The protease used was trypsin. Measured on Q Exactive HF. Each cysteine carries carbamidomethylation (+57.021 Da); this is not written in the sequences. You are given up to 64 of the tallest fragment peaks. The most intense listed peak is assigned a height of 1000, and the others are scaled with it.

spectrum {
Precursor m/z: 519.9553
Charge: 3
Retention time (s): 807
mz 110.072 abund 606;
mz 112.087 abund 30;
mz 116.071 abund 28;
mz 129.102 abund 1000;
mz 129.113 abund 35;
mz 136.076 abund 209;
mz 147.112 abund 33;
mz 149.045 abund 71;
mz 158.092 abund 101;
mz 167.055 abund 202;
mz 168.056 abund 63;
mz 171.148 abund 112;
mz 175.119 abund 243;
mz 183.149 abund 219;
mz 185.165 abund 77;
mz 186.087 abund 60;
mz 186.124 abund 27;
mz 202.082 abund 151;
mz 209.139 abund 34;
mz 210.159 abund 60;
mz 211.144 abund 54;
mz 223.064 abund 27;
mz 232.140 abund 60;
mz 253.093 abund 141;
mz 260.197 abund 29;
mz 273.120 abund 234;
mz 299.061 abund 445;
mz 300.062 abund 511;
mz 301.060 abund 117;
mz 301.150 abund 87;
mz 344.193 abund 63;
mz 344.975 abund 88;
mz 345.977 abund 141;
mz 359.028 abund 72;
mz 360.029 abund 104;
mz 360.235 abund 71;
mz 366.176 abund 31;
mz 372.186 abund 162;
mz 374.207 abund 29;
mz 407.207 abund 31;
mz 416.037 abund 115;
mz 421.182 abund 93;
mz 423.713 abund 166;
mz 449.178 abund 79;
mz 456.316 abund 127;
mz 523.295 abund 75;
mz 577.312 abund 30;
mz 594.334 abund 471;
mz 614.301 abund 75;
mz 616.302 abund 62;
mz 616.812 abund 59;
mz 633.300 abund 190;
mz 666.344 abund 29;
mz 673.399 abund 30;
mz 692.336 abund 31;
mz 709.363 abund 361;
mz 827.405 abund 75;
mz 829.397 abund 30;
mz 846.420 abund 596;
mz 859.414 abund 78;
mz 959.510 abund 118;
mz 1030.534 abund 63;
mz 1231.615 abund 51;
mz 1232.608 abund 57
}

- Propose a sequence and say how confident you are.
  1. KVVSNAIHDAYKGR (confidence 0.99)

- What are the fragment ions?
  110.072 [imm. H]; 112.087 [imm. R-NH3]; 129.113 [imm. R]; 136.076 [imm. Y]; 158.092 [y1-NH3]; 175.119 [y1]; 210.159 [b2-H2O]; 211.144 [b2-NH3]; 232.140 [y2]; 273.120 [int. SNA]; 301.150 [int. VSN]; 360.235 [y3]; 366.176 [int. IHD]; 372.186 [int. VSNA]; 423.713 [y7^2]; 523.295 [y4]; 577.312 [y5-NH3]; 594.334 [y5]; 692.336 [y6-NH3]; 709.363 [y6]; 829.397 [y7-NH3]; 846.420 [y7]; 959.510 [y8]; 1030.534 [y9]; 1231.615 [y11]; 1232.608 [y11 isotope]

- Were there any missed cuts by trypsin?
  The count is 2, after K1 and K12.

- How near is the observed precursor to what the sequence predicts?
  The mass error is +1.1 ppm, as the calculated m/z is 519.9547.

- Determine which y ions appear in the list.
  y1, y2, y3, y4, y5, y6, y7, y8, y9 and y11.

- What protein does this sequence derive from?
  Glutamate synthase [NADPH] large chain (SAMN04488557_0569, A0A1I7MWJ5, Hyphomicrobium facile), residues 187 to 200 (other genes whose proteins hold it: 1).